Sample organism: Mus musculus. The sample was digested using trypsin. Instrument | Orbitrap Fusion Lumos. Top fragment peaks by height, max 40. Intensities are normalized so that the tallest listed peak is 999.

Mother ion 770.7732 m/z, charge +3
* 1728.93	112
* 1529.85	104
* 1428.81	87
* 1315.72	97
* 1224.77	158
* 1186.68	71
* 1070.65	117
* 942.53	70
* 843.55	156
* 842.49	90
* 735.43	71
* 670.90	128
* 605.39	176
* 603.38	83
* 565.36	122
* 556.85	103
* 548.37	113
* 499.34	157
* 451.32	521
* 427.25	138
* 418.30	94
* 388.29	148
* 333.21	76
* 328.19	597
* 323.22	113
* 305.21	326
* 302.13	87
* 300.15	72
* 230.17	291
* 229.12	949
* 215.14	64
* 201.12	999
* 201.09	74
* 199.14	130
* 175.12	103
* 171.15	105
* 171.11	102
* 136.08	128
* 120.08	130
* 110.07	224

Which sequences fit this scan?
DIVVAETLEDLDK[TMTpro]NK[TMTpro]
Confidence: high, 99%

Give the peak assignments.
int VA 171.11, int VV-CO 171.15, int VV 199.14, int AE 201.09, a2 201.12, int TL 215.14, b2 229.12, int VAE 300.15, int AET 302.13, cleaved tag 305.21, b3 328.19, b4 427.25, y1 451.32, y3++ 499.34, y4++ 556.85, y2 565.36, y6++ 670.90, y7++ 735.43, y9++ 842.49, y11++ 942.53, b13-NH3 1728.93

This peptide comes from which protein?
Reticulocalbin-3 (Rcn3, Q8BH97), residues 202 to 216.

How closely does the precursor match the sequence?
The m/z should be 770.7731 in theory, so the error is +0.1 ppm.

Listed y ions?
y1, y2, y3, y4, y6, y7, y9 and y11.

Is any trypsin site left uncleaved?
Missed sites: 1, after K13.